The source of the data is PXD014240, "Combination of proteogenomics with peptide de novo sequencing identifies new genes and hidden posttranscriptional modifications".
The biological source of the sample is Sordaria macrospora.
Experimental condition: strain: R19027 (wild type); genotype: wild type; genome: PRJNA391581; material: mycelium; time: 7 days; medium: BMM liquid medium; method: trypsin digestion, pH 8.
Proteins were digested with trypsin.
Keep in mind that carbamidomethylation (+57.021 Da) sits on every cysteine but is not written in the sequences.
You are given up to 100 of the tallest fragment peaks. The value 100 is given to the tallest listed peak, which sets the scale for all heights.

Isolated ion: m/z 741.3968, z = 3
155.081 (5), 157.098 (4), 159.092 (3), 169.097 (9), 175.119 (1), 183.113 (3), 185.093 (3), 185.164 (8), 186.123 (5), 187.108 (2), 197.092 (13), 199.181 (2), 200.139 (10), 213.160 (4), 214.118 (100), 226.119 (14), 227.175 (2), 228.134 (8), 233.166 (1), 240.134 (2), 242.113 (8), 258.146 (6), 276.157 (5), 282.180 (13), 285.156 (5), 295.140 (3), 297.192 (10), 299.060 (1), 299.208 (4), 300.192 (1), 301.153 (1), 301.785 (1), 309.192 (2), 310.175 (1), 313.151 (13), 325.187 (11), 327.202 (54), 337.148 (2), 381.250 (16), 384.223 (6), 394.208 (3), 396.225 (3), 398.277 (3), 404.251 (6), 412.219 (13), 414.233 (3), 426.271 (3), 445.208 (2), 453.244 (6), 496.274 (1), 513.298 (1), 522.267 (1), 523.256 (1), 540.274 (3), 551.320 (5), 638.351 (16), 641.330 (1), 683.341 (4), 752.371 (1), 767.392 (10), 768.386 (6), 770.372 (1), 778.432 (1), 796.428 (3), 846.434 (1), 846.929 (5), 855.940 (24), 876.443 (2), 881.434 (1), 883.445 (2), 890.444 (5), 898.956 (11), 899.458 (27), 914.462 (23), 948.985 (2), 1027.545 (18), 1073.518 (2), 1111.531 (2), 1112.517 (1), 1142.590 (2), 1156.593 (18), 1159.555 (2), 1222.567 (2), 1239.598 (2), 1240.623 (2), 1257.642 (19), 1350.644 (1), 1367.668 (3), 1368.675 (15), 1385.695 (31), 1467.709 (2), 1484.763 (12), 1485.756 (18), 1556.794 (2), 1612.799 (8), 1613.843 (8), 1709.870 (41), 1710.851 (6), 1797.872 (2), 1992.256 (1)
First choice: VNLVSPGAVQTELFESFKEK (99%)
Mass error: +2.5 ppm | Species: Sordaria macrospora | Observed mass: 2221.169 Da | Order not shown by the fragments: V1-N2, P6-A8, E19-K20
Assigned peaks: internal PG at 155.081; internal SP-CO at 157.098; internal VS-H2O at 169.097; internal SP at 185.093; internal LV-CO at 185.164; a2+ at 186.123; internal VS at 187.108; b2-NH3+ at 197.092; internal NL-CO at 200.139; internal LV at 213.160; b2+ at 214.118; internal PGA at 226.119; internal NL at 228.134; internal SPG at 242.113; y2-H2O+ at 258.146; y2+ at 276.157; internal LVS-H2O at 282.180; a3+ at 299.208; internal LVS at 300.192; b3-H2O+ at 309.192; b3-NH3+ at 310.175; internal SPGA at 313.151; internal PGAV at 325.187; b3+ at 327.202; a4+ at 398.277; y3+ at 404.251; internal NLVS at 414.233; b4+ at 426.271; internal PGAVQ at 453.244; b5-NH3+ at 496.274; b5+ at 513.298; y4+ at 551.320; y5+ at 638.351; y6+ at 767.392; y15-H2O++ at 846.434; y15-NH3++ at 846.929; y16-NH3++ at 890.444; y16++ at 898.956; y7+ at 914.462; y8+ at 1027.545; y9+ at 1156.593; y10+ at 1257.642; y11-NH3+ at 1368.675; y11+ at 1385.695; y12+ at 1484.763; y12+ isotope at 1485.756; y15+ at 1709.870